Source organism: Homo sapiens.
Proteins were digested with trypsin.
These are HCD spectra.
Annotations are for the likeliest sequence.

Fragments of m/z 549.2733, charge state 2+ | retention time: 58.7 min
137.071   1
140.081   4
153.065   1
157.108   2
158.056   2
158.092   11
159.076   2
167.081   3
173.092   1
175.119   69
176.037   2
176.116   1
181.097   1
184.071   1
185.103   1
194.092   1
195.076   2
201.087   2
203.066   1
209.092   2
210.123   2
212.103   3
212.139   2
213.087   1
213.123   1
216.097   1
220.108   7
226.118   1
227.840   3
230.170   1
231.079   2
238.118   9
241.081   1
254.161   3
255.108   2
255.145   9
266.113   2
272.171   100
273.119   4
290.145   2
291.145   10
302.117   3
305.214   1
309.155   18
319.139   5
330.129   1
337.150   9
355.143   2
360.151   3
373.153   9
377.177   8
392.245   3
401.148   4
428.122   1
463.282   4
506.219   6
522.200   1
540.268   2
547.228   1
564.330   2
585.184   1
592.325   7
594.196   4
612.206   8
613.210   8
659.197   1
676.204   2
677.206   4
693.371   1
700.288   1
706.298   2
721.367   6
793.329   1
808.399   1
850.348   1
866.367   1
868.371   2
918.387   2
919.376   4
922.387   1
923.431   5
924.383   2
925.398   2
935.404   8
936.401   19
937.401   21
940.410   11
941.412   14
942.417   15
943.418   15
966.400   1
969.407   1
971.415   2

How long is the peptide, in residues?
Number of residues: 7.

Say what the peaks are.
175.119 -> y1 +R | 290.145 -> y2 +D | 377.177 -> y3 +S | 506.219 -> y4 +E | 706.298 -> y6 +AE | 392.245 -> b1 +(tmtpro)-S | 463.282 -> b2 +A | 592.325 -> b3 +E | 721.367 -> b4 +E | 808.399 -> b5 +S | 923.431 -> b6 +D | 157.108 -> y1-H2O | 158.092 -> y1-NH3 | 273.119 -> y2-NH3 | 360.151 -> y3-NH3 | 564.330 -> a3 | 693.371 -> a4 | 540.268 -> prec-H2O 2+ | 330.129 -> internal AEE | 305.214 -> whole tag

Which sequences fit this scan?
(tmtpro)-SAEESDR (99%)

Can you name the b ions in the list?
b1, b2, b3, b4, b5 and b6.